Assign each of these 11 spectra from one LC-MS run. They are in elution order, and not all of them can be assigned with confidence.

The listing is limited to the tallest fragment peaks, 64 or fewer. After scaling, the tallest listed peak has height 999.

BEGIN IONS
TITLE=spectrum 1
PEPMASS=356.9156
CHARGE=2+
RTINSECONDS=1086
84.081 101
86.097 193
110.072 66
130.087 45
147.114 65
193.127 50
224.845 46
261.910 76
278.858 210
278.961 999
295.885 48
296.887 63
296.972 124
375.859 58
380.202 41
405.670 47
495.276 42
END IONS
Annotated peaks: none
Candidate: none found

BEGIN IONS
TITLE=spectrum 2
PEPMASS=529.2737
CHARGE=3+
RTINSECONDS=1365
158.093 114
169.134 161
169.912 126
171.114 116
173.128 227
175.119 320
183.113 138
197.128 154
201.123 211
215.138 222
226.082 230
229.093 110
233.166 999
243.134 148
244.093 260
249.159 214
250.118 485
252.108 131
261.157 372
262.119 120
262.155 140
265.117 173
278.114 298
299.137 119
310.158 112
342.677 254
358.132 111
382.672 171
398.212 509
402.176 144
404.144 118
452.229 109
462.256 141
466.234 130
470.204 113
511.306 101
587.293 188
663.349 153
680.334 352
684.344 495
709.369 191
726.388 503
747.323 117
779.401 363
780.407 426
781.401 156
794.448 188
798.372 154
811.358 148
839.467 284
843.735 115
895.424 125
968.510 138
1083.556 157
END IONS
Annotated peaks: 398.212 -> y3, 511.306 -> y4, 726.388 -> y6, 839.467 -> y7, 968.510 -> y8, 261.157 -> b2, 747.323 -> b6, 709.369 -> y6-NH3, 233.166 -> a2, 358.132 -> internal-ENN, 466.234 -> internal-NTLH
Candidate: FLENNEINTLHNK (highly likely)
Mods: none; Formula: C69H108N20O23; Intensity explained: 29%

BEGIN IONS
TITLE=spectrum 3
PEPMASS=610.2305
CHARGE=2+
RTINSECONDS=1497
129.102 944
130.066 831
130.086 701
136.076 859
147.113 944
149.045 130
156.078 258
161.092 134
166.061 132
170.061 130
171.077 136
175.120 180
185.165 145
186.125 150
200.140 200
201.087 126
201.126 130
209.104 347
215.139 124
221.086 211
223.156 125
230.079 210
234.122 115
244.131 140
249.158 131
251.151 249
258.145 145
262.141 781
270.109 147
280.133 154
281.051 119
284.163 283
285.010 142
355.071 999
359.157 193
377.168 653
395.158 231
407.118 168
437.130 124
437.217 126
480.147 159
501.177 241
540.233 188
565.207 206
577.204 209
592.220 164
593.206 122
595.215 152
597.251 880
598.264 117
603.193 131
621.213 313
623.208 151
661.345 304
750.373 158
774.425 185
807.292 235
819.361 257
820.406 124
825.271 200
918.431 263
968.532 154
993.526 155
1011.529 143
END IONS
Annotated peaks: none
Candidate: unknown

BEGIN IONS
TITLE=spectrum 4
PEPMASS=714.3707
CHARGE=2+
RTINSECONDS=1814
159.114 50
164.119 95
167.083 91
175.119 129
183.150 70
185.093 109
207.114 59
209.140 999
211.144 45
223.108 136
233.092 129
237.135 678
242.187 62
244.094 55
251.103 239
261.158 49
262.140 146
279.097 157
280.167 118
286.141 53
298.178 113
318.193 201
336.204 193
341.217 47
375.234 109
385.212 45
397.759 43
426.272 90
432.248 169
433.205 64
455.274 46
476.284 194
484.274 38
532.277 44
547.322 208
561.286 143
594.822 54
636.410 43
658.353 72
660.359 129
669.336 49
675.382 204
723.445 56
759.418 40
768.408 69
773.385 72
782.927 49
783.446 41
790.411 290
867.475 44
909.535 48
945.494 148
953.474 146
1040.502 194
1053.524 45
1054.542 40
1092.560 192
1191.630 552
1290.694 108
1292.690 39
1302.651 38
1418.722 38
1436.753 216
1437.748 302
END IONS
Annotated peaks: none
Candidate: none found
Some peaks fit a peptide that may have been co-isolated: YDPSLKPLSVSYDQATSLR (3+), giving 175.119 -> y1, 279.097 -> b2, 375.234 -> y3, 476.284 -> y4, 547.322 -> y5, 675.382 -> y6, 790.411 -> y7, 953.474 -> y8, 1040.502 -> y9

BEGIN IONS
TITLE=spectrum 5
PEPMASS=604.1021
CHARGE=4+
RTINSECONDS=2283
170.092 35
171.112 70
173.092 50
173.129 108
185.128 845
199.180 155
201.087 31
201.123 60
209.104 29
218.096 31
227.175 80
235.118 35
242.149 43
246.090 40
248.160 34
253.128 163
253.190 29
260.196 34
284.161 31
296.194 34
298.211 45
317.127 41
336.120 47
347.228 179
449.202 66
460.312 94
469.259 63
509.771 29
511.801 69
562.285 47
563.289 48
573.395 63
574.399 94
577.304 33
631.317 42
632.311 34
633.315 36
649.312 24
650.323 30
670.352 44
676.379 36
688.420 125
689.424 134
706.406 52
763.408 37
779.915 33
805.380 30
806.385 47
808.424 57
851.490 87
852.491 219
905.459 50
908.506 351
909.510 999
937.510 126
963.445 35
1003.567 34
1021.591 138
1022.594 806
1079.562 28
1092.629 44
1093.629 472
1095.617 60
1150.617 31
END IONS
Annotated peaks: none
Candidate: not identified
Some peaks fit a peptide that may have been co-isolated: IALGYDLISLK (2+), giving 185.128 -> b2, 260.196 -> y2, 298.211 -> b3, 347.228 -> y3, 460.312 -> y4, 573.395 -> y5, 688.420 -> y6, 851.490 -> y7, 908.506 -> y8, 1021.591 -> y9, 1092.629 -> y10

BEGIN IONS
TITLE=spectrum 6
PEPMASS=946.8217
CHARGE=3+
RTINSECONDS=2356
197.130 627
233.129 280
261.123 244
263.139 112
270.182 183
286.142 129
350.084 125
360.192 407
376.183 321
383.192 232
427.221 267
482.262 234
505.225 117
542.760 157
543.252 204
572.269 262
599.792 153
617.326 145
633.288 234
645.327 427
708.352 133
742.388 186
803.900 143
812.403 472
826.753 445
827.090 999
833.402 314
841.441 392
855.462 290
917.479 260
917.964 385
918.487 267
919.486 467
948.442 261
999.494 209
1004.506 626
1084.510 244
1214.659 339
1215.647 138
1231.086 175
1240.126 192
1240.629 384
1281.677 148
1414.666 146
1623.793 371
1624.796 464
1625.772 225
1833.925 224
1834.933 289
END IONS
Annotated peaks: none
Candidate: not identified

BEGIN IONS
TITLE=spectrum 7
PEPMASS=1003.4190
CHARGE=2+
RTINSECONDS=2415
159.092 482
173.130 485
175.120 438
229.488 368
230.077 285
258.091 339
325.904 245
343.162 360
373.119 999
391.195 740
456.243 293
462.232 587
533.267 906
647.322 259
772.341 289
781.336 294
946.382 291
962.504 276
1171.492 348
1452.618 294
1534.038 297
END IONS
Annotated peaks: none
Candidate: none found

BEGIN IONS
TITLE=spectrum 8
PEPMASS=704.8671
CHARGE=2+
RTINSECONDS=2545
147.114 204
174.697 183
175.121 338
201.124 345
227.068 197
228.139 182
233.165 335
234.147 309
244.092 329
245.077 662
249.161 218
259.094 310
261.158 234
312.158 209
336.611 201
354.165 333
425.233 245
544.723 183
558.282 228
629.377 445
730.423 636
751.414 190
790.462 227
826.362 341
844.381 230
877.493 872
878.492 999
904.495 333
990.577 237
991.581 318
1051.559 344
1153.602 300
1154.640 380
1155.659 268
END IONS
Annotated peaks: 147.114 -> y1, 234.147 -> y2, 904.495 -> y8, 1051.559 -> y9, 245.077 -> b2, 227.068 -> b2-H2O
Candidate: EDIFDTLDLISK (more likely than not)

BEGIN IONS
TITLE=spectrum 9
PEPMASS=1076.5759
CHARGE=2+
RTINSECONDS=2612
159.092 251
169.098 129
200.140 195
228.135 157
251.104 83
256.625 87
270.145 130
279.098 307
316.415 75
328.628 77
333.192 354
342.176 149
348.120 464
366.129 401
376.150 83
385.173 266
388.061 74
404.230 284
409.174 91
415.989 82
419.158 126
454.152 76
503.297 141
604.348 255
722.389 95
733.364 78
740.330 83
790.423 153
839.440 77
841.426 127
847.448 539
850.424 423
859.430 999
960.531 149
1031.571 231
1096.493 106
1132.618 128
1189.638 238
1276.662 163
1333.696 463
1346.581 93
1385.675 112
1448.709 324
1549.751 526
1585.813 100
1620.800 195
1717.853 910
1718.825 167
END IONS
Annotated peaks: none
Candidate: unidentified
Some peaks fit a peptide that may have been co-isolated: YDSAPATDGSGTALGWTVAWK (2+), giving 279.098 -> b2, 333.192 -> y2, 366.129 -> b3, 404.230 -> y3, 503.297 -> y4, 604.348 -> y5, 790.423 -> y6, 847.448 -> y7, 960.531 -> y8, 1031.571 -> y9, 1132.618 -> y10, 1189.638 -> y11, 1276.662 -> y12, 1333.696 -> y13, 1448.709 -> y14, 1620.800 -> y16, 1717.853 -> y17

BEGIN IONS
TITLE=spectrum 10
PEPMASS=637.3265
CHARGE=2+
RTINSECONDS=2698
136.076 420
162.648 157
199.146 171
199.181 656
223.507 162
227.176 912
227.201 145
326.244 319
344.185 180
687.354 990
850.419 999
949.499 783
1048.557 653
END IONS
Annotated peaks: none
Candidate: no peptide assigned

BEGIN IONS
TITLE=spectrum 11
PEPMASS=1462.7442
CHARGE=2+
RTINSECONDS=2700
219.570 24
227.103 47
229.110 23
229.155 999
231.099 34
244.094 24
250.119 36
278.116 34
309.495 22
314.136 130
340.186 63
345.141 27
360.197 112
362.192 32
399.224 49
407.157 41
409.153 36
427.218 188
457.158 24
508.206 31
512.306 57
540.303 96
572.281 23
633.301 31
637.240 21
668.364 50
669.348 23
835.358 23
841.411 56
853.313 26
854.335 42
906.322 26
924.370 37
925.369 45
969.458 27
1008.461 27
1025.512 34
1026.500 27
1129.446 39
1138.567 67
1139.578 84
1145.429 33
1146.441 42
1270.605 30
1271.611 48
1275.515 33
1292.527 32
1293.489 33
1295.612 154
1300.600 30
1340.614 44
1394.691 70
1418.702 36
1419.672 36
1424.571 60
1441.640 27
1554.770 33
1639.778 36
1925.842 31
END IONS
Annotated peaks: none
Candidate: not identified

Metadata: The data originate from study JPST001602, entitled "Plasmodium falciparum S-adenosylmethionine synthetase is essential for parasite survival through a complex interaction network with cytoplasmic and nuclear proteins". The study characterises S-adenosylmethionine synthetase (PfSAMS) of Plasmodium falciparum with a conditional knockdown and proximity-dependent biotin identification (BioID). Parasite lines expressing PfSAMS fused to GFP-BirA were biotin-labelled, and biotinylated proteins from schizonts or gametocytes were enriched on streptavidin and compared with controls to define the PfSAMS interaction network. Sample conditions: organism: Plasmodium falciparum; strain: NF54; extract: streptavidin pull-down of biotinylated proteins; method: nanoLC-MS/MS Orbitrap Exploris 480 DDA positive mode. Proteolysis was carried out with trypsin. Ions fragmented via HCD.